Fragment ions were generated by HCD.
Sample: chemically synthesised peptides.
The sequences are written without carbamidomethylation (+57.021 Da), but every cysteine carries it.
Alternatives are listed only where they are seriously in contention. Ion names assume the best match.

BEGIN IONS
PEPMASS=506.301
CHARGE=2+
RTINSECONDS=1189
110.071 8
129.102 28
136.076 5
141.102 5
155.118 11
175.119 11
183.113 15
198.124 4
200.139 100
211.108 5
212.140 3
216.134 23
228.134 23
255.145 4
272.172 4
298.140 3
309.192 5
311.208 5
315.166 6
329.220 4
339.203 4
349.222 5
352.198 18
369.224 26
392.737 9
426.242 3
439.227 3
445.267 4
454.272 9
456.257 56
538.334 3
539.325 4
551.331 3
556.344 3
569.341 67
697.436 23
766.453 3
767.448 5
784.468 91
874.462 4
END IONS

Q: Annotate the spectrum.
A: y1 +R at 175.119, y2 +P at 272.172, y3 +P at 369.224, y4 +S at 456.257, y5 +L at 569.341, y6 +K at 697.436, y6^2+ at 349.222, y7 +S at 784.468, y7^2+ at 392.737, b2 +NI at 228.134, b3 +S at 315.166, b5 +KL at 556.344, y2-NH3 at 255.145, y3-NH3 at 352.198, y4-NH3 at 439.227, y5-H2O at 551.331, y7-H2O at 766.453, y7-NH3 at 767.448, b2-NH3 at 211.108, b3-NH3 at 298.140, b5-H2O at 538.334, a2 at 200.139, internal-SK-H2O at 198.124, internal-SK at 216.134, internal-ISK-H2O at 311.208, internal-ISK at 329.220

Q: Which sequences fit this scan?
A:
#1 NISKLSPPR, 0.99

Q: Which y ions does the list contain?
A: y1, y2, y3, y4, y5, y6 and y7.